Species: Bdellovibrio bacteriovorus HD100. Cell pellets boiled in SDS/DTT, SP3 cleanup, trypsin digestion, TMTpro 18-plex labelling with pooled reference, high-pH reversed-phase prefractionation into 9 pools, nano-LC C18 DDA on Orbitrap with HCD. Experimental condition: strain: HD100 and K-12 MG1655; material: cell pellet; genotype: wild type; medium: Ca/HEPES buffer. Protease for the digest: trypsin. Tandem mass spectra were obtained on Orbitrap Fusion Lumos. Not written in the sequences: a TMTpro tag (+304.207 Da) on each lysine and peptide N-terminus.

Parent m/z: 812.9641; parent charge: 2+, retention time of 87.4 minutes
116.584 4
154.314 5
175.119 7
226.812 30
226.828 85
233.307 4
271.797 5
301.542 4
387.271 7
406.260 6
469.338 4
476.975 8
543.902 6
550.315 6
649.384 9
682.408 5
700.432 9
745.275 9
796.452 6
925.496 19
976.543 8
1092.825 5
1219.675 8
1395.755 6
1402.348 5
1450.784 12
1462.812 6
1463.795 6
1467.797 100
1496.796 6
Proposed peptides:
* TGSVFEIAEVLR, probability 0.99
Elemental formula: C67[13C]7H122N16[15N]2O22 | Mass error: -1.2 ppm | Intensity explained: 21% | Cleavages seen: 7 of 11 | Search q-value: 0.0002 | Residues the ladder does not order: G2-S3, I7-E9, V10-L11
Peak annotations:
175.119 → y1
387.271 → y3
700.432 → y6
976.543 → y8
1219.675 → y11
406.260 → b1
550.315 → b3
649.384 → b4
796.452 → b5
925.496 → b6